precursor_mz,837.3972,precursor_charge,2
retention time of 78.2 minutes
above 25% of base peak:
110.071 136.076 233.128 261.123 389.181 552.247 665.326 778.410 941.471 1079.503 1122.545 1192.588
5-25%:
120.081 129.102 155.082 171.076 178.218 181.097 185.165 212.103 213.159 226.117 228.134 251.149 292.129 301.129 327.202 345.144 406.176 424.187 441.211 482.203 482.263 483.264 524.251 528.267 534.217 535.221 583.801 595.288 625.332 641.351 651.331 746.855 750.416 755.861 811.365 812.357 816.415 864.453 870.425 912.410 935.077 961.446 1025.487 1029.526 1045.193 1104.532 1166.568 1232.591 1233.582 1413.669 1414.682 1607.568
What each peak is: {"345.144": "y2 +YY", "482.203": "y3 +H", "595.288": "y4 +L", "811.365": "y6 +TD", "912.410": "y7 +T", "1025.487": "y8 +L", "1122.545": "y9 +P", "1413.669": "y11 +YQ", "755.861": "y12^2 +P", "261.123": "b2 +YP", "424.187": "b3 +Y", "552.247": "b4 +Q", "1079.503": "b9", "1192.588": "b10 +L", "665.326": "b11^2 +H", "746.855": "b12^2 +Y", "1104.532": "y9-H2O", "1232.591": "y10-H2O", "1233.582": "y10-NH3", "406.176": "b3-H2O", "535.221": "b4-NH3", "233.128": "a2", "524.251": "a4", "226.117": "internal-QP", "251.149": "internal-LH", "292.129": "internal-YQ", "301.129": "internal-HY", "389.181": "internal-PYQ", "528.267": "internal-PLTTD", "641.351": "internal-PLTTDL", "110.071": "H immonium", "136.076": "Y immonium", "1414.682": "y11 iso1"}
Proposed sequence: YPYQPLTTDLHYY
ID confidence: high, 99%
Modifications: none
Chemical formula: C81H108N16O23
Monoisotopic mass: 1672.7773 Da
Mass error: +1.5 ppm
Explained intensity: 67%
Bond coverage: 11 of 12
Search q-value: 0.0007
From protein: Ceramide synthase 6 (CERS6, Q6ZMG9)
Protein's organism: Homo sapiens

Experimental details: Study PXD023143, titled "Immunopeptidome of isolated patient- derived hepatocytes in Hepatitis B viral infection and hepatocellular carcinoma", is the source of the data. The sample derives from Homo sapiens. HLA-I immunoprecipitation from isolated hepatocytes; peptides eluted with 0.15% TFA, 10 kDa filtered, C18/HLB desalted; nanoLC (50 cm C18, 2 h gradient) on Orbitrap Fusion Lumos, positive mode, DDA with HCD fragmentation. Sample conditions: extract: HLA-I bound peptides (immunoprecipitation). The spectra come from peptides that were not subjected to protease digestion. Setup: Orbitrap Fusion Lumos, HCD.